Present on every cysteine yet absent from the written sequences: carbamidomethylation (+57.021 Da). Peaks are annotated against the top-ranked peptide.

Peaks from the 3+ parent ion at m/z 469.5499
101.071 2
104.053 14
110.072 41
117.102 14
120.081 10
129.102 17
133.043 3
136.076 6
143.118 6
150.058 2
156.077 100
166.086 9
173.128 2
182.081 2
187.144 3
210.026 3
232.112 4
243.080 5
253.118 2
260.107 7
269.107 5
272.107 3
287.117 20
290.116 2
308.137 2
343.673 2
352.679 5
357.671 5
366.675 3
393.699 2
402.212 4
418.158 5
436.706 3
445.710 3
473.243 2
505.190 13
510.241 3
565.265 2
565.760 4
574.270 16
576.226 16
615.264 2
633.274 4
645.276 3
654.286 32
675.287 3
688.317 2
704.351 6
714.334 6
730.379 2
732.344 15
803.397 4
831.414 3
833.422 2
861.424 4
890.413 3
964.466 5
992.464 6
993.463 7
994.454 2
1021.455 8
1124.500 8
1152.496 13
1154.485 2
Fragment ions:
ion	m/z
y1	156.077
y2	287.117
y3	418.158
y4	505.190
y5	576.226
y9++	510.241
y10++	574.270
y11++	654.286
b2	260.107
b6	732.344
b6++	366.675
b7	831.414
y2-H2O	269.107
y10-H2O++	565.265
y10-NH3++	565.760
y11-H2O++	645.276
b6-H2O	714.334
b6-H2O++	357.671
a2	232.112
a6	704.351
int(ASM-H2O)	272.107
int(ASM)	290.116
int(QRST)	473.243
immonium Q	101.071
immonium M	104.053
immonium H	110.072
immonium C(cam)	133.043
Top candidate: VCQRSTVASMMH - 99%
Chemical formula: C55H95N19O18S3
Calculated mass: 1405.6265 Da
Share of listed intensity explained: 65%
Order not shown by the fragments: R4-T6

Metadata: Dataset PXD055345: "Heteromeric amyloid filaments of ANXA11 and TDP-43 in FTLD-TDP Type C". Sample from Homo sapiens. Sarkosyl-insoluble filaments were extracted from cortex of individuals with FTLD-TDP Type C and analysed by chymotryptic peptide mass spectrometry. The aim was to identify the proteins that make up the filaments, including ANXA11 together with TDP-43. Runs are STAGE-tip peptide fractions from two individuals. The sample: material: prefrontal cortex, sarkosyl-insoluble filament extract; clinical group: FTLD-TDP type C; extract: sarkosyl-insoluble, chymotrypsin digest; fraction: 3. enzyme=chymotrypsin. Acquisition: HCD on Q Exactive Plus.